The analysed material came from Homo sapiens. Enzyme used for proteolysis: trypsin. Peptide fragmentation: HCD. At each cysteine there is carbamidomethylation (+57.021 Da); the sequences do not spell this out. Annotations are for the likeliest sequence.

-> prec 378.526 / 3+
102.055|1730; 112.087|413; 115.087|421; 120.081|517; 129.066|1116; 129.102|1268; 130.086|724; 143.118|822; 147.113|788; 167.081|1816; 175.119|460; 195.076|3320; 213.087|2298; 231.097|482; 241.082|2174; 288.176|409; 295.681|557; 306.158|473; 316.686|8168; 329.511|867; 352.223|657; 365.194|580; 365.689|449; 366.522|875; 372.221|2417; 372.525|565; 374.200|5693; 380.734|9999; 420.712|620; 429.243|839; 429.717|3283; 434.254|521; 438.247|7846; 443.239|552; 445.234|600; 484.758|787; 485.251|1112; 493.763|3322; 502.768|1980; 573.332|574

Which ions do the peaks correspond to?
* 147.11 = y(1)+
* 434.25 = y(3)+
* 295.68 = y(4)++
* 352.22 = y(5)++
* 380.73 = y(6)++
* 438.25 = y(7)++
* 502.77 = y(8)++
* 129.10 = y(1)-H2O+
* 130.09 = y(1)-NH3+
* 573.33 = y(4)-NH3+
* 372.22 = y(6)-NH3++
* 429.24 = y(7)-H2O++
* 493.76 = y(8)-H2O++
* 241.08 = b(2)-H2O+
* 102.06 = a(1)+
* 231.10 = a(2)+
* 372.53 = prec-H2O+++
* 112.09 = imm. R-NH3

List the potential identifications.
#1 EEDGLRMRK	90%

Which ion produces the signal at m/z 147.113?
The ion at m/z 147.113 is y(1)+, corresponding to the last residue (K), charge 1+.

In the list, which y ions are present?
y1, y3, y4, y5, y6, y7 and y8.

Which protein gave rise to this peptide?
Vesicle-associated membrane protein-associated protein B/C (VAPB, O95292), residues 192 to 200.

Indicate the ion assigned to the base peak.
m/z: 380.734 | Ion: y(6)++ | Description: the last 6 residues (GLRMRK), charge 2+